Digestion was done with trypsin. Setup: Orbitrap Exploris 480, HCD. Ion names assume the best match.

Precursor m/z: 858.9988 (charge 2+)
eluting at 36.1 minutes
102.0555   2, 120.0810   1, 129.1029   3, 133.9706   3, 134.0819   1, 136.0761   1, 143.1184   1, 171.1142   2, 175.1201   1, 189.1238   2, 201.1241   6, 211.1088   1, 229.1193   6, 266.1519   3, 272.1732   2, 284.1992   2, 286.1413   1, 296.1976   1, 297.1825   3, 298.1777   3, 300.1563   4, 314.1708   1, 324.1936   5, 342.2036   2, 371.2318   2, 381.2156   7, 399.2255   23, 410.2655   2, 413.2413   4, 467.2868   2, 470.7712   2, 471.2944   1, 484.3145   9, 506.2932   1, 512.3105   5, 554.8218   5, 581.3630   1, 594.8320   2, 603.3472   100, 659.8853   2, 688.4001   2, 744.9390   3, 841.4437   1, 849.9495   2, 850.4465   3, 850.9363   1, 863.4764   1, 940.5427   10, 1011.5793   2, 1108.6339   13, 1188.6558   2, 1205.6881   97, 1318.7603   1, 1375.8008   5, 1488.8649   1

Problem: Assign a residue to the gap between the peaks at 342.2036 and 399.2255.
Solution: For a gap of 57.0219, the match is glycine (G), with residue mass 57.0215.

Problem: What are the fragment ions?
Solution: y1 +R at 175.1201, y2 +P at 272.1732, y8 at 940.5427, y8++ at 470.7712, y9 +A at 1011.5793, y9++ at 506.2932, y10 +P at 1108.6339, y10++ at 554.8218, y11 +P at 1205.6881, y11++ at 603.3472, y12 +L at 1318.7603, y12++ at 659.8853, y13 +G at 1375.8008, y13++ at 688.4001, y14 +I at 1488.8649, y14++ at 744.9390, b2 +EV at 229.1193, b3 +I at 342.2036, b4 +G at 399.2255, b5 +L at 512.3105, y11-NH3 at 1188.6558, y11-NH3++ at 594.8320, b2-H2O at 211.1088, b3-H2O at 324.1936, b4-H2O at 381.2156, a1 at 102.0555, a2 at 201.1241, a4 at 371.2318, a5 at 484.3145, int. IG-CO at 143.1184, int. IG at 171.1142, int. PPA at 266.1519, int. IGL at 284.1992

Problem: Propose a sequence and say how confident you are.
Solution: EVIGLPPAPQMIKAPR 99%

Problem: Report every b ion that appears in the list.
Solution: b2, b3, b4 and b5.